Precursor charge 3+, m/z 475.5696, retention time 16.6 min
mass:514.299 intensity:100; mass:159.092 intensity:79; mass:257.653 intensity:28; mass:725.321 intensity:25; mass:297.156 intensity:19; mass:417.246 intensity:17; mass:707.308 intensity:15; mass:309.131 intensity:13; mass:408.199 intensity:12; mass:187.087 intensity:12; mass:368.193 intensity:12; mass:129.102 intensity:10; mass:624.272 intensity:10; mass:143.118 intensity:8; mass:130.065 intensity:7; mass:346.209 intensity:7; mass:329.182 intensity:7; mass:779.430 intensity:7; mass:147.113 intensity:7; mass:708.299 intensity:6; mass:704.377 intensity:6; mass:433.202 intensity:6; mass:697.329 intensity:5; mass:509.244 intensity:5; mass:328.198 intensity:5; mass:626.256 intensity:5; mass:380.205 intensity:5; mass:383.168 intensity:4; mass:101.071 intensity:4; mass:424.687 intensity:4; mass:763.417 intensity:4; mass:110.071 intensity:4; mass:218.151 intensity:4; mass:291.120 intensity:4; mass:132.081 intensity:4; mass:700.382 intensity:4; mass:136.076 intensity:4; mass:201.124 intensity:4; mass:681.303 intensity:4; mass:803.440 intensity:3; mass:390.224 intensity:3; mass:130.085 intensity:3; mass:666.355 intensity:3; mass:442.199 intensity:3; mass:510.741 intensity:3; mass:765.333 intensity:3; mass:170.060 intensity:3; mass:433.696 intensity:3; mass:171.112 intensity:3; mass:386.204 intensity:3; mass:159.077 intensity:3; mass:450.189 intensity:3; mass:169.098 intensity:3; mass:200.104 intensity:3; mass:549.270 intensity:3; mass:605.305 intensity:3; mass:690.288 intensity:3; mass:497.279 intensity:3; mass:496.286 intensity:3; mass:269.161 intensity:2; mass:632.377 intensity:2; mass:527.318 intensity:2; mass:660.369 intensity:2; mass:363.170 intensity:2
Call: GNHVTDTWPAQAK (confidence 99%)
PTMs: none; Calculated mass: 1423.6844 Da; Intensity explained: 75%; Source protein: Large ribosomal subunit protein bL21 (rplU, F0RE87); Measured neutral mass: 1423.687 Da; Residues whose order the peaks leave open: G1-H3
Peak assignments: 514.299 y5, 159.092 Imm-W, 257.653 y5++, 725.321 b7, 297.156 PAQ internal, 417.246 y4, 707.308 b7-H2O, 309.131 b3, 408.199 b4, 368.193 PAQA internal, 129.102 y1-H2O, 624.272 b6, 346.209 y3, 329.182 y3-NH3, 147.113 y1, 708.299 b7-NH3, 697.329 a7, 509.244 b5, 328.198 y3-H2O, 380.205 a4, 101.071 Imm-Q, 110.071 Imm-H, 218.151 y2, 291.120 b3-H2O, 700.382 y6, 201.124 y2-NH3, 130.085 y1-NH3, 169.098 PA internal, 200.104 AQ internal

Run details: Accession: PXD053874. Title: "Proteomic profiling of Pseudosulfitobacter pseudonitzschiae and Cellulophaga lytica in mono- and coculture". The study's record names Cellulophaga lytica and Pseudosulfitobacter pseudonitzschiae. Recorded for this sample: material: cells from agar colonies; medium: RMAR agar (1.2% agar). Enzymatic digestion was performed using trypsin. Acquisition: HCD on Orbitrap Exploris 480.